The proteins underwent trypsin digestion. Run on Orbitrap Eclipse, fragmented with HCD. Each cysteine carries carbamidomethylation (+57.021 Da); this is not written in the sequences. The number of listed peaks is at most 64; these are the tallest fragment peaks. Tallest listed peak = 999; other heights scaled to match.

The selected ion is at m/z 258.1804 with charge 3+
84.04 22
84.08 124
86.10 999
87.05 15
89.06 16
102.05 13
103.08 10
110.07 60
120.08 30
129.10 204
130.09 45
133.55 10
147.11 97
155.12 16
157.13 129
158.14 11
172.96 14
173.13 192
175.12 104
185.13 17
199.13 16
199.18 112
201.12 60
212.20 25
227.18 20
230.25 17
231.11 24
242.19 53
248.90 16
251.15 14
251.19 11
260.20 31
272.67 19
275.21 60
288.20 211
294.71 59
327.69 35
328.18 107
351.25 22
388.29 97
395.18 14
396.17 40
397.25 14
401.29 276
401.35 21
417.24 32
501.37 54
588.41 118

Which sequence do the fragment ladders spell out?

The 3+ precursor ion, m/z 258.1804, has neutral mass 771.519 Da.

y series, reading in from the C-terminus, initial value water plus a proton (19.018):
y1 147.11: +128.09 = K
y2 275.21: +128.10 = K
y3 388.29: +113.08 = L/I
y4 501.37: +113.08 = L/I
y5 588.41: +87.04 = S
Beyond the last y ion, up to the whole peptide (MH+): 184.12 = a gap that may be A + L/I (this step gives no order)

From these steps alone: (184.12 Da)SLLKK. I and L are not distinguished.

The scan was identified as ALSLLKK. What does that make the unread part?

184.12: AL, 184.121 by calculation
Peptide mass: 771.522 Da (calculated).

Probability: 99%
Matched peaks:
* 84.08 = imm K-NH3
* 86.10 = imm L/I
* 129.10 = y1-H2O+
* 130.09 = y1-NH3+
* 147.11 = y1+
* 157.13 = a2+
* 173.13 = LS-CO internal
* 185.13 = b2+
* 199.18 = LL-CO internal
* 201.12 = LS internal
* 227.18 = LL internal
* 242.19 = LK internal
* 251.19 = y4++
* 275.21 = y2+
* 294.71 = y5++
* 351.25 = y6++
* 388.29 = y3+
* 501.37 = y4+
* 588.41 = y5+